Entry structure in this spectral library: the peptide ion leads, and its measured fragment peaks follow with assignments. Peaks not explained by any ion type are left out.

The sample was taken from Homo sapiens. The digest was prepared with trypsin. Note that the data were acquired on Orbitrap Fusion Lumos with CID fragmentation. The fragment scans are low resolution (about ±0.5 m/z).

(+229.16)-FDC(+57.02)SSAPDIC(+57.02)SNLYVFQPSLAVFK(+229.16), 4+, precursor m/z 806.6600
- 376.25 32 [y1]
- 523.27 60 [y2]
- 622.46 22 [y3]
- 623.36 10 [y3 13C]
- 683.20 21 [y10(2+)]
- 692.00 11 [b10(2+)]
- 693.33 14 [y4]
- 694.45 8 [y4 13C]
- 764.81 43 [y11(2+)]
- 789.39 12 [y5-17]
- 849.14 100 [b13(2+)]
- 897.42 28 [b6]
- 898.42 12 [b6 13C]
- 921.34 8 [b14-18(2+) or y14(2+)]
- 930.65 34 [b14(2+)]
- 980.25 29 [b15(2+)]
- 990.59 10 [y7]
- 991.69 6 [y7 13C]
- 1053.82 16 [b16(2+)]
- 1222.64 7 [b9]
Posterior probability: 99%

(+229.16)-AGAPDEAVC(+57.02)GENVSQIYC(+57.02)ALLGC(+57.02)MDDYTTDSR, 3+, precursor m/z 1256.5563
- 429.40 9 [y7(2+) or b3]
- 579.29 10 [y5]
- 742.36 8 [y6]
- 750.60 26 [b13(2+)]
- 841.44 8 [b7]
- 857.48 7 [y7]
- 905.67 6 [b16-18(2+)]
- 914.69 69 [b16(2+)]
- 940.50 34 [b8]
- 941.50 18 [b8 13C]
- 971.11 10 [y16(2+)]
- 972.26 21 [y8]
- 973.37 9 [y8 13C]
- 996.20 19 [b17(2+)]
- 1076.25 9 [b18(2+)]
- 1100.53 9 [b9]
- 1101.57 8 [b9 13C]
- 1103.34 25 [y9]
- 1104.34 20 [y9 13C]
- 1111.80 25 [b19(2+)]
- 1135.27 8 [y19(2+)]
- 1168.39 46 [b20(2+)]
- 1224.88 51 [b21(2+)]
- 1286.55 16 [b11]
- 1287.62 16 [b11 13C]
- 1320.51 100 [y11]
- 1321.49 83 [y11 13C]
- 1433.58 26 [y12]
- 1434.60 25 [y12 13C]
- 1499.74 26 [b13]
- 1500.71 28 [b13 13C]
- 1546.63 7 [y13]
- 1586.72 8 [b14]
- 1587.71 6 [b14 13C]
- 1714.76 7 [b15]
- 1715.85 9 [b15 13C]
- 1827.88 13 [b16]
- 1828.89 12 [b16 13C]
Posterior probability: 99%

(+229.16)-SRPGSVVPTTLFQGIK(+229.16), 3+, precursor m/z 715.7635
- 376.24 31 [y1]
- 377.26 7 [y1 13C]
- 407.29 5 [b6(2+)]
- 456.89 12 [b7(2+)]
- 489.38 17 [y2]
- 546.40 74 [y3]
- 547.41 19 [y3 13C]
- 597.56 12 [b10-18(2+)]
- 606.55 38 [b10(2+)]
- 617.63 14 [y9(2+)]
- 654.09 30 [b11-18(2+)]
- 657.41 15 [y4-17]
- 663.08 77 [b11(2+)]
- 674.47 38 [y4]
- 675.40 11 [y4 13C]
- 686.43 5 [a5]
- 710.05 10 [prec-18(3+)]
- 736.73 60 [b12(2+)]
- 800.68 100 [b13(2+)]
- 821.57 34 [y5]
- 822.55 18 [y5 13C]
- 828.94 25 [b14(2+)]
- 884.60 5 [a7]
- 885.70 28 [b15(2+)]
- 912.61 23 [b7]
- 913.53 13 [b7 13C]
- 934.61 7 [y6]
- 1233.76 6 [y9]
Posterior probability: 99%